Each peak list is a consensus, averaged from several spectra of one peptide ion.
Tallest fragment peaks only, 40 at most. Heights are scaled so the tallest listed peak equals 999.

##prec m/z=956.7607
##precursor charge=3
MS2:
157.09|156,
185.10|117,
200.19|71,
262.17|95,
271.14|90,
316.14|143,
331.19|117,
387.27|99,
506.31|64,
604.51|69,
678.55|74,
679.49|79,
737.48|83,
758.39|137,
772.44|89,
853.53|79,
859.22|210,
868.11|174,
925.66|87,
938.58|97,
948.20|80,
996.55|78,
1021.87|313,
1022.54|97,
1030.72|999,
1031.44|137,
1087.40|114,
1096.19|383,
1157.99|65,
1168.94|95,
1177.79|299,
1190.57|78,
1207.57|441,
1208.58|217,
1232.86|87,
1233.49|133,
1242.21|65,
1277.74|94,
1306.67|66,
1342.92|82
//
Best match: AIMAQYMPLDNQGEVPNHTHDEDRS
Confidence in the match: 99%
Alternative assignments: none
PTMs: none; Backbone bonds with an ion: 13 of 24; Order not fixed by the main ion series: A1-I2, P8-L9, N11-E14, P16-T19, H20-D21, E22-D23, R24-S25
Matched peaks: a(2) at 157.09 | b(2) at 185.10 | y(2) at 262.17 | b(3) at 316.14 | b(4) at 387.27 | y(4) at 506.31 | y(10)++ at 604.51 | b(6) at 678.55 | y(6) at 758.39 | y(15)++ at 868.11 | y(16)++ at 925.66 | y(18)-H2O++ or y(18)-NH3++ at 1021.87 | y(18)++ at 1030.72 | y(19)++ at 1096.19 | y(20)++ at 1177.79 | y(10)-NH3 at 1190.57 | y(10) at 1207.57 | y(10) 13C at 1208.58 | y(11) at 1306.67 | y(23)++ at 1342.92

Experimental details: This one is from Zea mays. Note that fragmentation was by HCD. Low-resolution MS/MS; allow 0.5 m/z on fragment masses.